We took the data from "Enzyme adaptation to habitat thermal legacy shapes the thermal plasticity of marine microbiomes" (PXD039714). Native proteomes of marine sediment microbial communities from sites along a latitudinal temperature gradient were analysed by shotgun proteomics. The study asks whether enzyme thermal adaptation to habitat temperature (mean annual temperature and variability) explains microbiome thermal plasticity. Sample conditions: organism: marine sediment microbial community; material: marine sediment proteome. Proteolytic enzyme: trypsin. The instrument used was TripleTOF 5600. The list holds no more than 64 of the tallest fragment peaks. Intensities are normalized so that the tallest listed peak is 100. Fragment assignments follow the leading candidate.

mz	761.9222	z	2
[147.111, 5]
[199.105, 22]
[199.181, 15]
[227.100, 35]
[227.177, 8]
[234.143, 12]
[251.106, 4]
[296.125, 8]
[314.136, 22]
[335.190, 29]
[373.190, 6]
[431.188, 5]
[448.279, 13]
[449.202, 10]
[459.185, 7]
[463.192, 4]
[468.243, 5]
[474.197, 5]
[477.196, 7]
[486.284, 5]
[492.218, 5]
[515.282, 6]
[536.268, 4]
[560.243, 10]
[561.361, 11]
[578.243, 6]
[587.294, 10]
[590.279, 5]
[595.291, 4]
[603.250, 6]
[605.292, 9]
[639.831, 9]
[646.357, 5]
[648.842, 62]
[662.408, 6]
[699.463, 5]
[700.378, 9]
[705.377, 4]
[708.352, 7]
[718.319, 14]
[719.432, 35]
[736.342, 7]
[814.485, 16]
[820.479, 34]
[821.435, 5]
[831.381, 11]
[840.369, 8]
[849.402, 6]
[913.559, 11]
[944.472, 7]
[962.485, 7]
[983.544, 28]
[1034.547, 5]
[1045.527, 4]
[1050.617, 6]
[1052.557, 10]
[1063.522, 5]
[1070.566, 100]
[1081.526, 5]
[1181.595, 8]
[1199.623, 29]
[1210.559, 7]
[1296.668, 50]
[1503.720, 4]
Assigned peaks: y1 +K = 147.11; y2 +S = 234.14; y3 +T = 335.19; y4 +I = 448.28; y5 +L = 561.36; y6 +T = 662.41; y7 +G = 719.43; y8 +T = 820.48; y9 +Y = 983.54; y10 +S = 1070.57; y11 +E = 1199.62; y12 +P = 1296.67; y12++ = 648.84; y13++ +L = 705.38; b2 +LL = 227.18; b9 = 962.49; y10-H2O = 1052.56; y11-H2O = 1181.60; y12-H2O++ = 639.83; b9-H2O = 944.47; a2 = 199.18; internal-PES-H2O = 296.13; internal-PES = 314.14; internal-PESY = 477.20; internal-PESYT = 578.24
Top hit: LLPESYTGTLITSK (prob. 0.99)
Modifications: none; Formula: C69H115N15O23; Mass error: +0.5 ppm; Matched intensity: 63%; Bond coverage: 13 of 13; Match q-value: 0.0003; Stretches of unproven order: none